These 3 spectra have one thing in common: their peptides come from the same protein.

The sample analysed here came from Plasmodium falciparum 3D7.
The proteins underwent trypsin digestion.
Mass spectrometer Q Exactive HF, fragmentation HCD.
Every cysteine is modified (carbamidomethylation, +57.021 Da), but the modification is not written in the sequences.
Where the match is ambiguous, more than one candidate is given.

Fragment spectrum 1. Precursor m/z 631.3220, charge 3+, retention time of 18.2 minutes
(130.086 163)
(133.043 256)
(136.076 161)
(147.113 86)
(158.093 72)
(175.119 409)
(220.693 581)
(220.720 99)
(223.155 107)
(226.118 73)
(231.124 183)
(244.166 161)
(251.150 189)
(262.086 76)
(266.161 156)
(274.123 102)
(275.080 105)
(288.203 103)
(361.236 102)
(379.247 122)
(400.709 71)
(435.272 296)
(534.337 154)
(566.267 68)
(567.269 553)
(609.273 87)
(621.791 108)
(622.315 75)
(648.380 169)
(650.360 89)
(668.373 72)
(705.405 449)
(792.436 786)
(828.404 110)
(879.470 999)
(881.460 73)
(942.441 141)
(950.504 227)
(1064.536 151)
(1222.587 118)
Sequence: KHISTTCNASSGNVFLR
Assignment confidence: 99%
Annotated peaks:
immonium C(cam): 133.043
y1-NH3: 158.093
y1: 175.119
internal HI-CO: 223.155
internal HI: 251.150
internal TC: 262.086
b2: 266.161
internal CN: 275.080
y2: 288.203
b3-H2O: 361.236
b3: 379.247
y3: 435.272
y4: 534.337
y5: 648.380
b6-H2O: 650.360
b6: 668.373
y6: 705.405
y7: 792.436
b7: 828.404
y8: 879.470
b8: 942.441
y9: 950.504

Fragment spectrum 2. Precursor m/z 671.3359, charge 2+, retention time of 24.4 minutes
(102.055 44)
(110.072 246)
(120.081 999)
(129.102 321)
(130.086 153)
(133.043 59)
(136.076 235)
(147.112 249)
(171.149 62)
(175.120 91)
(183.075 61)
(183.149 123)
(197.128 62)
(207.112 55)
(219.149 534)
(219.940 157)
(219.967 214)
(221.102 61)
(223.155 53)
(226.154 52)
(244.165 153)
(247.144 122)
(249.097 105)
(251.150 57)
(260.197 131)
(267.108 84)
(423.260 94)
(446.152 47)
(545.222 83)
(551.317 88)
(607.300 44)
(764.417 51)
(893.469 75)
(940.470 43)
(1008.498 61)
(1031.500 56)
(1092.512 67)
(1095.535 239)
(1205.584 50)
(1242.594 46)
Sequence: VFSDENVQYIK
Assignment confidence: 99%
Annotated peaks:
immonium E: 102.055
immonium F: 120.081
y1-H2O: 129.102
y1-NH3: 130.086
immonium Y: 136.076
y1: 147.112
a2: 219.149
b2: 247.144
y2: 260.197
y3: 423.260
internal SDEN: 446.152
y4: 551.317
y7: 893.469
y8: 1008.498
y9: 1095.535
y10: 1242.594

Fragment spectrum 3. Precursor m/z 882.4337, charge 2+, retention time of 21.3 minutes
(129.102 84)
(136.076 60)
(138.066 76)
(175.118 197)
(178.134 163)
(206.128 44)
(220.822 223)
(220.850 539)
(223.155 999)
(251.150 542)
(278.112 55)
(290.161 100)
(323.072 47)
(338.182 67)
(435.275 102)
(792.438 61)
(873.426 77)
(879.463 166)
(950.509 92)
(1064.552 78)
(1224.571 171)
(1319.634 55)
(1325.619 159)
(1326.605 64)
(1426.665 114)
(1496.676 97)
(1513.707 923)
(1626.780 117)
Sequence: HISTTCNASSGNVFLR
Assignment confidence: 99%
Annotated peaks:
y1: 175.118
a2: 223.155
b2: 251.150
b3: 338.182
y3: 435.275
y7: 792.438
precursor-H2O(2+): 873.426
y8: 879.463
y9: 950.509
y10: 1064.552
y11: 1224.571
y12: 1325.619
y13: 1426.665
y14-NH3: 1496.676
y14: 1513.707
y15: 1626.780

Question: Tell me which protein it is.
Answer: Parasitophorous vacuolar protein 1 (PF3D7_1129100, Q8II72).

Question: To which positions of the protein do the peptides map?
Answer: VFSDENVQYIK (95-105), KHISTTCNASSGNVFLR (362-378), HISTTCNASSGNVFLR (363-378).

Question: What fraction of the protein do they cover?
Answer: Of the 452 residues in the protein, the peptides cover 28, or 6%.